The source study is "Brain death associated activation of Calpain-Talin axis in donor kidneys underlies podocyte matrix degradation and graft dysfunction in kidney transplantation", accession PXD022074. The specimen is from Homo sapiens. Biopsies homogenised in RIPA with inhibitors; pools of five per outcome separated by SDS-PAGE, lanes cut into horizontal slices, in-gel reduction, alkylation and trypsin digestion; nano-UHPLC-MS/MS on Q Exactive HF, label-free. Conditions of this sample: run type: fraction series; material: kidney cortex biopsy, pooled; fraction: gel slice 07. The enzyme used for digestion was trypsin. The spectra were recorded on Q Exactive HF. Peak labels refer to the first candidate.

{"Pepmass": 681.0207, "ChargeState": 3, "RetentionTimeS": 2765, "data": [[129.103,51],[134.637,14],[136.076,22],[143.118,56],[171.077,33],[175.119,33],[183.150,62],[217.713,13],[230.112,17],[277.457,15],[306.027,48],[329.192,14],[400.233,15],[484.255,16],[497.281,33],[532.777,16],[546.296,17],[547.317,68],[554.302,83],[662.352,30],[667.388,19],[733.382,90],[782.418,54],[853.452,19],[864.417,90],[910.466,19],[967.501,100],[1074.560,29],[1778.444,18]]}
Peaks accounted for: 175.119 = y1 | 484.255 = b9++ | 532.777 = b10++ | 547.317 = y5 | 662.352 = y6 | 667.388 = b6 | 733.382 = y7 | 782.418 = b7 | 853.452 = b8 | 864.417 = y8 | 967.501 = b9 | 1074.560 = y10
Suggested sequence: VRVSPQDANPLMAN[Deamidated]GTLTR
Assignment confidence: confident, 99%
PTMs: deamidation on N14; Formula: C85H145N27O29S; Monoisotopic mass: 2040.0422 Da; Bonds covered: 10 of 18; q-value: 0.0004; Residues the ladder does not order: V1-Q6, G15-T18